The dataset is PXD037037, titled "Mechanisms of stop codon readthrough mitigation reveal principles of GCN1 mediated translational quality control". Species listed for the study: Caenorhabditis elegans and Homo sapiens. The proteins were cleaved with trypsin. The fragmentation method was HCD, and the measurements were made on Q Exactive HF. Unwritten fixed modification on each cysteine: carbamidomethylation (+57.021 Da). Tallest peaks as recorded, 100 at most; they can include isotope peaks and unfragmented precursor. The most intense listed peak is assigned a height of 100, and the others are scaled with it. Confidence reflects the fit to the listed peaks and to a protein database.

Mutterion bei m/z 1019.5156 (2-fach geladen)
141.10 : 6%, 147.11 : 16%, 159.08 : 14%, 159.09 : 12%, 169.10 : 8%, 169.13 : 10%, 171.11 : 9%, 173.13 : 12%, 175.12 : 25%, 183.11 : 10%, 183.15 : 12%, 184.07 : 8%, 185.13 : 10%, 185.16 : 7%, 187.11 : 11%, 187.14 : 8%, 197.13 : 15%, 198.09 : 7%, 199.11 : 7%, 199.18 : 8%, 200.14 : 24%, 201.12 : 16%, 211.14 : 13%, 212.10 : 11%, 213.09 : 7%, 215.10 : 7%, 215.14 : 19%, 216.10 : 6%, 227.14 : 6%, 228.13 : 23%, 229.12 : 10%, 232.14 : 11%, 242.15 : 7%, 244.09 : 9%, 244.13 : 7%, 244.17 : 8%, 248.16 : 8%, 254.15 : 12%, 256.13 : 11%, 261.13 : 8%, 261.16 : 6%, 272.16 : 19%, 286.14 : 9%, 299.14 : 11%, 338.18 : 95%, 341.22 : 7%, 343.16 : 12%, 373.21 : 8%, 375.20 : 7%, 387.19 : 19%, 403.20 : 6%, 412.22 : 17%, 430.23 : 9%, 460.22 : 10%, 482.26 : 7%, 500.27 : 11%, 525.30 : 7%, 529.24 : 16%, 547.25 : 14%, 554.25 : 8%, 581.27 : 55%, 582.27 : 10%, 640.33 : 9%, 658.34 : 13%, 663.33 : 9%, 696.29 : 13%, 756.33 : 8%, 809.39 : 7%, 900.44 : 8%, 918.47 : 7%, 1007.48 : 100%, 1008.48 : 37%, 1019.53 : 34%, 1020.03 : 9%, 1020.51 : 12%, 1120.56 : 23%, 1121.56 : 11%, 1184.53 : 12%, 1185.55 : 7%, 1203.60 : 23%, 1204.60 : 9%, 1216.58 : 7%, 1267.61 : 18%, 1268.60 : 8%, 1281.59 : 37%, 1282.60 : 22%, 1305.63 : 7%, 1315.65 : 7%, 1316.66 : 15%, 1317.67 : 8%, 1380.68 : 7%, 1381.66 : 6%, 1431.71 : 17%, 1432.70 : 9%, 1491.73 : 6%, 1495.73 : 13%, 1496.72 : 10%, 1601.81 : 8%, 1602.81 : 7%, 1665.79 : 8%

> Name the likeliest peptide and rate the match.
{"SALTGLDIM(ox)IPTLDGADYR": 0.99}

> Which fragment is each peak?
175.12 (y1), 338.18 (y2), 581.27 (y5), 696.29 (y6), 809.39 (y7), 1007.48 (y9), 1120.56 (y10), 1267.61 (y11), 1380.68 (y12), 1495.73 (y13), 1665.79 (y15), 159.08 (b2), 272.16 (b3), 373.21 (b4), 430.23 (b5), 658.34 (b7), 918.47 (b9), 1203.60 (y11-CH4SO), 1431.71 (y13-CH4SO), 1601.81 (y15-CH4SO), 254.15 (b3-H2O), 412.22 (b5-H2O), 525.30 (b6-H2O), 640.33 (b7-H2O), 900.44 (b9-H2O), 244.17 (a3), 244.09 (internal DGA), 286.14 (internal GLD), 387.19 (internal TGLD), 582.27 (y5 iso1), 1008.48 (y9 iso1), 1121.56 (y10 iso1), 1204.60 (y11-CH4SO iso1), 1268.60 (y11 iso1), 1496.72 (y13 iso1), 1602.81 (y15-CH4SO iso1)

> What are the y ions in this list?
y1, y2, y5, y6, y7, y9, y10, y11, y12, y13 and y15.

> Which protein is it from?
DnaJ homolog subfamily B member 13 (dnj-13, Q20774, Caenorhabditis elegans), residues 257 to 275.

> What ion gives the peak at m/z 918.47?
That's b9 at m/z 918.47, in other words the first 9 residues (SALTGLDIM), charge 1+.

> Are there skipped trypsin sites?
The peptide contains none.